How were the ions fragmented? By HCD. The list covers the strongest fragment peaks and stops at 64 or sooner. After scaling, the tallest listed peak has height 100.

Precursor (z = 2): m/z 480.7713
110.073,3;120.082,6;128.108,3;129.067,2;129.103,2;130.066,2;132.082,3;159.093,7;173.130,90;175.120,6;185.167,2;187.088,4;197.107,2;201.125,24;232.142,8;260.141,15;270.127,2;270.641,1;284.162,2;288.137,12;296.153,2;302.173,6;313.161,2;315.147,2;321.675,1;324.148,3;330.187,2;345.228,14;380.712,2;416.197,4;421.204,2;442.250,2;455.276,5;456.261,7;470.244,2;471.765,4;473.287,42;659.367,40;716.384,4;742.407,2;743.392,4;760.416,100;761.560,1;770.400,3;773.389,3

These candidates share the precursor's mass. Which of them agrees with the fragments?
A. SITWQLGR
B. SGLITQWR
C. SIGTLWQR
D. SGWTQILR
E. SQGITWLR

A - SITWQLGR. How many b and y ions does each candidate match? 10 for A, 1 for B, 4 for C, 1 for D and 1 for E.

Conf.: 0.99
Identified fragments:
| m/z | ion |
|---|---|
| 159.093 | imm. W |
| 173.130 | a2 |
| 175.120 | y1 |
| 201.125 | b2 |
| 232.142 | y2 |
| 260.141 | int TW-CO |
| 270.127 | int TW-H2O |
| 284.162 | b3-H2O |
| 288.137 | int TW |
| 302.173 | b3 |
| 315.147 | int WQ |
| 321.675 | y5-NH3(2+) |
| 330.187 | y5(2+) |
| 345.228 | y3 |
| 380.712 | y6(2+) |
| 416.197 | int TWQ |
| 455.276 | y4-H2O |
| 456.261 | y4-NH3 |
| 470.244 | b4-H2O |
| 471.765 | precursor-H2O(2+) |
| 473.287 | y4 |
| 659.367 | y5 |
| 742.407 | y6-H2O |
| 743.392 | y6-NH3 |
| 760.416 | y6 |